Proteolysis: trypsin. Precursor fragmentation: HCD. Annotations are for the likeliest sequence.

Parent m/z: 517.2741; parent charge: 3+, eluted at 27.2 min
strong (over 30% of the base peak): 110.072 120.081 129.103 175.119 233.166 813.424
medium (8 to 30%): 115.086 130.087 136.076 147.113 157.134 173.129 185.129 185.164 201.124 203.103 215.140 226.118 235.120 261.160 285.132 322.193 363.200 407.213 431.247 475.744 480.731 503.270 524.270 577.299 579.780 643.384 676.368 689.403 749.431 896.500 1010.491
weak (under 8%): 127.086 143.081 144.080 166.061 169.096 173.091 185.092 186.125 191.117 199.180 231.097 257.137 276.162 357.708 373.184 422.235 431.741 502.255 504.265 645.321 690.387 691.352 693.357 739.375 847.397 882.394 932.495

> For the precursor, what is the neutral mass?
Mass (neutral) 1548.800 Da, computed as (m/z − 1.00728) × 3.

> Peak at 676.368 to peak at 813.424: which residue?
Gap 137.056: histidine (H), residue mass 137.059.

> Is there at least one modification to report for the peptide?
Modifications to report: none.

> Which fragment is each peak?
y1+	175.12
y3+	363.20
y5+	577.30
y6+	676.37
y7+	813.42
y7++	407.21
y8++	475.74
y9++	524.27
b2+	261.16
y10-H2O++	579.78
y12-NH3++	693.36
a2+	233.17
int. PH	235.12
H immonium	110.07
F immonium	120.08

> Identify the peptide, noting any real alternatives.
FIIEPHHVVDTSR
Assignment confidence: 99%

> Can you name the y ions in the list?
y1, y3, y5, y6, y7, y8 and y9.

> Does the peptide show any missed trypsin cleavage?
Missed sites: 0.